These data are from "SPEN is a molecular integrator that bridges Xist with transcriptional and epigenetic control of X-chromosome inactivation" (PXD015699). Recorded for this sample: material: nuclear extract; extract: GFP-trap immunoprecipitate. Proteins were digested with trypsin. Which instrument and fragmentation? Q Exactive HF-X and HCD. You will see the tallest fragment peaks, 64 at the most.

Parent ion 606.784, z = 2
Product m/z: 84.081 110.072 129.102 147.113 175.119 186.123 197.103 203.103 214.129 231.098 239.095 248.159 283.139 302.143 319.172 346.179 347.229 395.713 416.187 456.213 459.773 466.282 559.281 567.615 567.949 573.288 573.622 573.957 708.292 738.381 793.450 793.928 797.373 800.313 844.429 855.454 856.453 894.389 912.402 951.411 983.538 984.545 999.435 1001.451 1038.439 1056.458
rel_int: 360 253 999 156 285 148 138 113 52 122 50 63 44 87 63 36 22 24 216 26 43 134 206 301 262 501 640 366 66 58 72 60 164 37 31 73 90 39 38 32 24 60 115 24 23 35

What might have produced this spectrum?
GRSDYESVGSR
Match confidence: 0.99
Also possible: none close

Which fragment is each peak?
y1 175.119; b2-NH3 197.103; b2 214.129; y3-NH3 302.143; y3 319.172; b4 416.187; b6 708.292; y7 797.373; b8 894.389; y8 912.402; b9 951.411; y9 999.435; b10 1038.439

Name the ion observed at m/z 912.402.
It is y8 at m/z 912.402: the last 8 residues (DYESVGSR), charge 1+.

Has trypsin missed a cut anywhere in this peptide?
1 found, after R2.

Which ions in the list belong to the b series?
b2, b4, b6, b8, b9 and b10.